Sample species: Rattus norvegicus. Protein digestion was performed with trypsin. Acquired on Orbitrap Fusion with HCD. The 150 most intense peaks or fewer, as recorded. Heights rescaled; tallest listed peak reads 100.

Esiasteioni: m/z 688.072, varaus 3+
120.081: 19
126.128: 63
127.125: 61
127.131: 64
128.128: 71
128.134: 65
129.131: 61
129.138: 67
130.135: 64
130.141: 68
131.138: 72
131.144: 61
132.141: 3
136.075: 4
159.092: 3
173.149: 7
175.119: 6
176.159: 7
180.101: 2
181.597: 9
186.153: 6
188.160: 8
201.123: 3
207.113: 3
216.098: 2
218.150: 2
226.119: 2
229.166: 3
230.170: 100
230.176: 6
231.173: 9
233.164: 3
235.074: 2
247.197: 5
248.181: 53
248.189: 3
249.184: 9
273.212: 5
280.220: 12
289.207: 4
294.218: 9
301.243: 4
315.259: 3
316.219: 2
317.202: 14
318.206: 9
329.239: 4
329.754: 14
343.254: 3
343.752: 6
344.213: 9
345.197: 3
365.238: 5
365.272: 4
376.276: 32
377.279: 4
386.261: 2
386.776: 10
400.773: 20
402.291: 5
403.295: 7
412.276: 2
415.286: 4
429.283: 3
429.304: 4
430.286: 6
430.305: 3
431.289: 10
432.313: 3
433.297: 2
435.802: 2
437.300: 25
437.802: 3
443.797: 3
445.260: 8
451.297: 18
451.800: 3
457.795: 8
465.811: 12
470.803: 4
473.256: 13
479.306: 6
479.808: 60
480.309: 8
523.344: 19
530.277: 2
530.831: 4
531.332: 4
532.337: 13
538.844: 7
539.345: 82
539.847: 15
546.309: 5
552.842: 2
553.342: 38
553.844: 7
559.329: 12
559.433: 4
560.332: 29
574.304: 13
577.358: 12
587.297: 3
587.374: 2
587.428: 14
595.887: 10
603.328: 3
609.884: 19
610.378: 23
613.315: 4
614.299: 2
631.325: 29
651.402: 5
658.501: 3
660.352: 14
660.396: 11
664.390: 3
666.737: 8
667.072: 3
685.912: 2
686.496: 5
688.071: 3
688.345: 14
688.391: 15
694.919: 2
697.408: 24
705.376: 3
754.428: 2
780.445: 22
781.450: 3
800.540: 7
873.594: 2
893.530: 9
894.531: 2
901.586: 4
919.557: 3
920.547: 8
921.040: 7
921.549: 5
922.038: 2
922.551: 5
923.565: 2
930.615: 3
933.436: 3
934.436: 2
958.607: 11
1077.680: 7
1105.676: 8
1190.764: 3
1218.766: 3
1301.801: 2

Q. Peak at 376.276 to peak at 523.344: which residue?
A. The step is 147.068; phenylalanine (F) has residue mass 147.068 and matches it.

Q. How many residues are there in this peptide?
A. Residues: 12.

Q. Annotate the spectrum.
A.
  376.276 y1 +K[TMT6plex]
  523.344 y2 +F
  610.378 y3 +S
  697.408 y4 +S
  587.428 b1 +[TMT6plex]-K[TMT6plex]
  294.218 b1++
  343.752 b2++ +V
  800.540 b3 +N
  400.773 b3++
  901.586 b4 +T
  451.297 b4++
  958.607 b5 +G
  479.808 b5++
  1105.676 b6 +F
  553.342 b6++
  1218.766 b7 +L
  609.884 b7++
  780.445 y5-CH4SO
  893.530 y6-CH4SO
  470.803 b5-H2O++
  1301.801 b8-CH4SO
  559.433 a1
  658.501 a2
  873.594 a4
  930.615 a5
  1077.680 a6
  1190.764 a7
  666.737 p-CH4SO+++
  688.071 p+++
  120.081 imm F
  230.170 intact tag
  126.128 reporter ion
  127.125 reporter ion
  127.131 reporter ion
  128.128 reporter ion
  128.134 reporter ion
  129.131 reporter ion
  129.138 reporter ion
  130.135 reporter ion
  130.141 reporter ion
  131.138 reporter ion
  131.144 reporter ion
  132.141 reporter ion isotope
  231.173 intact tag isotope
  377.279 y1 isotope
  451.800 b4++ isotope
  480.309 b5++ isotope
  553.844 b6++ isotope
  667.072 p-CH4SO+++ isotope
  781.450 y5-CH4SO isotope
  894.531 y6-CH4SO isotope

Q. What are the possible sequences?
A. [TMT6plex]-K[TMT6plex]VNTGFLM[Oxidation]SSFK[TMT6plex]
Probability: 99%

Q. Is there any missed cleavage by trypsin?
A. 1 altogether: after K1.

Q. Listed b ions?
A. b1, b2, b3, b4, b5, b6 and b7.

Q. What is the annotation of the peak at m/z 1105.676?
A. m/z 1105.676, ion b6, the first 6 residues (KVNTGF), charge 1+.